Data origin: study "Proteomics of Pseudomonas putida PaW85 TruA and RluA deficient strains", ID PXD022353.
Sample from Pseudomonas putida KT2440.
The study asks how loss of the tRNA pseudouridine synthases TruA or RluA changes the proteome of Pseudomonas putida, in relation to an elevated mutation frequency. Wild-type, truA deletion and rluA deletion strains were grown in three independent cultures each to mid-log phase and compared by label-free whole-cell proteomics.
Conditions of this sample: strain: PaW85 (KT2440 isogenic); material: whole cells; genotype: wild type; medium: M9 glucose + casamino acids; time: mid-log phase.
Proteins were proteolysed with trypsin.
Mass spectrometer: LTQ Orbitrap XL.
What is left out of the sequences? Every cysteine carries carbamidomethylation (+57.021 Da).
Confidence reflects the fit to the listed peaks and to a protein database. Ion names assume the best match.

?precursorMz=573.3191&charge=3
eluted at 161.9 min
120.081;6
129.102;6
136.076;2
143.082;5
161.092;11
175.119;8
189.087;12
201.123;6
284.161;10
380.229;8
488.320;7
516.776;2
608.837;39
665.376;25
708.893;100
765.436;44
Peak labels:
mz,ion
161.092,a(2)
175.119,y(1)
189.087,b(2)
201.123,internal IS
284.161,b(3)-H2O
380.229,y(6) 2+
488.320,y(4)
516.776,y(9) 2+
608.837,y(11) 2+
665.376,y(12) 2+
708.893,y(13) 2+
765.436,y(14) 2+
Peptide matches: {"STISLALSADRDSLLR": "99%"}
Mods: none; Theoretical neutral mass: 1716.9370 Da; Bonds covered: 8 of 15; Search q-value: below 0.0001; Protein match: Uncharacterized protein (PP_4562, Q88EA4); Position in protein: 94-109; Species: Pseudomonas putida